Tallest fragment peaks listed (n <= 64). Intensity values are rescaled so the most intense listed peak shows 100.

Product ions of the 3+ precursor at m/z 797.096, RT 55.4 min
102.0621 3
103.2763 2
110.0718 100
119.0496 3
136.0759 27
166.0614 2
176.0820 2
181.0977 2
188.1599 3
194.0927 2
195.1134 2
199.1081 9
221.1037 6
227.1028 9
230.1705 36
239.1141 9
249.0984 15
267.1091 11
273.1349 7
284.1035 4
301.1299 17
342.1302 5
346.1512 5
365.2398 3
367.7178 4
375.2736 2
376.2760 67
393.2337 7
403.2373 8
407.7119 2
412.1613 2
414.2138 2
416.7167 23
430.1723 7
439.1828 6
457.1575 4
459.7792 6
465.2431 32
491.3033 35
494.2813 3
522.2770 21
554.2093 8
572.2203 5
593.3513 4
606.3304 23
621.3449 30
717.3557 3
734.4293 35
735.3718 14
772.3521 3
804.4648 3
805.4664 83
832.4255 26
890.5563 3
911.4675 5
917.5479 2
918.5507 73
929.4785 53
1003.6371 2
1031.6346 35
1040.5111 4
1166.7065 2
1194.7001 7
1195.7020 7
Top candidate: [TMT6plex]-YEVLALLYHEPPEDDK[TMT6plex]
Chance of being right: 99%
Monoisotopic mass: 2388.2619 Da | Share of listed intensity explained: 93% | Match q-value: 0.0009 | Source protein: Calsequestrin-1 (Casq1, O09165) | Species: Mus musculus
Peak identities:
102.0621 3 ?
103.2763 2 ?
110.0718 100 H immonium
119.0496 3 ?
136.0759 27 Y immonium
166.0614 2 ?
176.0820 2 ?
181.0977 2 ?
188.1599 3 ?
194.0927 2 ?
195.1134 2 int(PP)
199.1081 9 int(EP-CO)
221.1037 6 ?
227.1028 9 int(EP)
230.1705 36 intact tag
239.1141 9 int(HE-CO)
249.0984 15 int(HE-H2O)
267.1091 11 int(HE)
273.1349 7 int(YH-CO)
284.1035 4 ?
301.1299 17 int(YH)
342.1302 5 int(PED)
346.1512 5 ?
365.2398 3 a1
367.7178 4 ?
375.2736 2 ?
376.2760 67 y1
393.2337 7 b1
403.2373 8 ?
407.7119 2 y5-H2O++
412.1613 2 int(YHE-H2O)
414.2138 2 int(LYH)
416.7167 23 y5++
430.1723 7 int(YHE)
439.1828 6 int(PPED)
457.1575 4 int(PEDD)
459.7792 6 ?
465.2431 32 y6++
491.3033 35 y2
494.2813 3 a2
522.2770 21 b2
554.2093 8 int(PPEDD)
572.2203 5 ?
593.3513 4 a3
606.3304 23 y3
621.3449 30 b3
717.3557 3 y4-H2O
734.4293 35 b4
735.3718 14 y4
772.3521 3 ?
804.4648 3 ?
805.4664 83 b5
832.4255 26 y5
890.5563 3 a6
911.4675 5 y6-H2O
917.5479 2 ?
918.5507 73 b6
929.4785 53 y6
1003.6371 2 a7
1031.6346 35 b7
1040.5111 4 y7-H2O
1166.7065 2 a8
1194.7001 7 b8
1195.7020 7 b8 isotope

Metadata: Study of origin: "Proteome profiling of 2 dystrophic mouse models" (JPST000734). organism=Mus musculus. The sample: strain: C57BL/6 background; material: tibialis anterior muscle; health: mixed: healthy and Duchenne muscular dystrophy models; time: 16 weeks of age; multiplexed genotypes: wild type, mdx, mdx52 (3 mice each); fraction: IEF fraction 33. Digest: trypsin. Run on Q Exactive, fragmented with HCD.